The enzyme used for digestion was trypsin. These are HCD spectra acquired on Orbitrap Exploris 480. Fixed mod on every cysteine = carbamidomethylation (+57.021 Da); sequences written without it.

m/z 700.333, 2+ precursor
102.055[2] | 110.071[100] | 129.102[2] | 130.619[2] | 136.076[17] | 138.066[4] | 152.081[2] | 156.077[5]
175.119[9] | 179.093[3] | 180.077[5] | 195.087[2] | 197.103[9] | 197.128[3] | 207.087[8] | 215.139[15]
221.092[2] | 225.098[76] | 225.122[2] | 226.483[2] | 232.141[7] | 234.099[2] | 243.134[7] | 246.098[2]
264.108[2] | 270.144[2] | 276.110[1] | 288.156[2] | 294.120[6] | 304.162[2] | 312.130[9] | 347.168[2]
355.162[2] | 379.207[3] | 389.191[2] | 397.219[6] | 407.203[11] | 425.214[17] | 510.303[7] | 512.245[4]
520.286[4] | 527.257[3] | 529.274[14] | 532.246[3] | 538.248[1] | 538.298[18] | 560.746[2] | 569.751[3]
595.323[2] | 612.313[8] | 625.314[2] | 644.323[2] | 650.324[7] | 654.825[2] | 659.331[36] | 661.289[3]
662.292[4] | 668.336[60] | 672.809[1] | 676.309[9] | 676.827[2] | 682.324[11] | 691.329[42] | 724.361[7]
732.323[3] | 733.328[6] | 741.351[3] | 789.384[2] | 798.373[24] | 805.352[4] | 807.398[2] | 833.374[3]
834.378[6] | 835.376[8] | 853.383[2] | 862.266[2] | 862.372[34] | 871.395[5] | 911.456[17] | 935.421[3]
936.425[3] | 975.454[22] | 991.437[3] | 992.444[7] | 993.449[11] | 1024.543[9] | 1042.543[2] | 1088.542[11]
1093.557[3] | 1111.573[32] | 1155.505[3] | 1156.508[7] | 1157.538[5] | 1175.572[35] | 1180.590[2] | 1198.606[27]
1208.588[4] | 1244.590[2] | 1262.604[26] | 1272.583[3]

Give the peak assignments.
102.055 immonium E, 110.071 immonium H, 175.119 y1, 197.103 a2, 207.087 b2-H2O, 225.098 b2, 270.144 int. SSL-H2O, 288.156 int. SSL, 294.120 b3-H2O, 304.162 y2, 312.130 b3, 355.162 int. PQE, 397.219 a4, 407.203 b4-H2O, 425.214 b4, 510.303 a5, 512.245 y4-NH3, 520.286 b5-H2O, 529.274 y4, 538.298 b5, 595.323 b6, 612.313 y5-CH4SO, 668.336 precursor-CH4SO++, 676.309 y5, 691.329 precursor-H2O++, 724.361 b7, 741.351 y6-CH4SO, 798.373 y7-CH4SO, 805.352 y6, 807.398 b8-CH4SO, 853.383 b8-H2O, 862.372 y7, 871.395 b8, 911.456 y8-CH4SO, 975.454 y8, 1024.543 y9-CH4SO, 1088.542 y9, 1111.573 y10-CH4SO, 1175.572 y10, 1198.606 y11-CH4SO, 1244.590 y11-H2O, 1262.604 y11

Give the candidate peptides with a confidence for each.
HSSLLGEM(+15.99)PQER
Certainty: firm, 99%

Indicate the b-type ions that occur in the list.
b2, b3, b4, b5, b6, b7 and b8.

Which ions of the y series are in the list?
y1, y2, y4, y5, y6, y7, y8, y9, y10 and y11.

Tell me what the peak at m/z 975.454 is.
The peak at m/z 975.454 is the ion y8, which here means the last 8 residues (LGEMPQER), charge 1+.

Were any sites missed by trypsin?
None were missed.